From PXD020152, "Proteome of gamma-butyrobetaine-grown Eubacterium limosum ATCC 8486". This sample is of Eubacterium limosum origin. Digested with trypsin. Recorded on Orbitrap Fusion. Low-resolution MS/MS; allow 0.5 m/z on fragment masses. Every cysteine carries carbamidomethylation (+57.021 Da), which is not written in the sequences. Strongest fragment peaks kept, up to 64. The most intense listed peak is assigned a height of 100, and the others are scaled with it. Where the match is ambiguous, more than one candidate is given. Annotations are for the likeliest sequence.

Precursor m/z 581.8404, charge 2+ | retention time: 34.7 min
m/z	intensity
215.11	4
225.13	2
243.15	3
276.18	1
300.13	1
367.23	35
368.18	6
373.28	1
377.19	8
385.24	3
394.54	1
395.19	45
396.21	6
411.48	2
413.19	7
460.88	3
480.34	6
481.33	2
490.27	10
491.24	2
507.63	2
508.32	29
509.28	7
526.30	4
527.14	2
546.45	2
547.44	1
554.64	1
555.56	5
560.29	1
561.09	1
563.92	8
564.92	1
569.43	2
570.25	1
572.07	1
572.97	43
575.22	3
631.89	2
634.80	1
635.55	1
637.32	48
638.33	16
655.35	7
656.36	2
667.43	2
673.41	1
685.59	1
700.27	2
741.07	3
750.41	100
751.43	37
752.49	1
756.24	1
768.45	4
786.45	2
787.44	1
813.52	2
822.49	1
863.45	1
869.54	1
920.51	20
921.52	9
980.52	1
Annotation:
a_2+: 215.11
b_2-H2O+: 225.13
b_2+: 243.15
y_3+: 377.19
a_4+: 385.24
b_4-H2O+: 395.19
b_4+: 413.19
y_8++: 460.88
y_4+: 490.27
y_4+ 13C: 491.24
b_5-H2O+: 508.32
b_5-H2O+ 13C: 509.28
b_5+: 526.30
b_5+ 13C: 527.14
precursor-H2O++: 572.97
y_5+: 637.32
y_5+ 13C: 638.33
b_6-H2O+: 655.35
b_6-H2O+ 13C: 656.36
y_6+: 750.41
y_6+ 13C: 751.43
b_7-H2O+: 768.45
b_7+: 786.45
b_7+ 13C: 787.44
y_8+: 920.51
y_8+ 13C: 921.52
Proposed sequence: EIGIIFLTEK
How sure: high
Modifications: none
Calculated mass: 1161.6645 Da
Precursor error: +1.5 ppm
Explained intensity: 78%
Backbone bonds with an ion: 5 of 9
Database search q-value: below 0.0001
Source protein: ATPase (B2M23_18740, A0A0U3FFA0)
Position in protein: 44-53
Precursor neutral mass: 1161.666 Da
Stretches of unproven order: E1-I2, G3-I4, T8-K10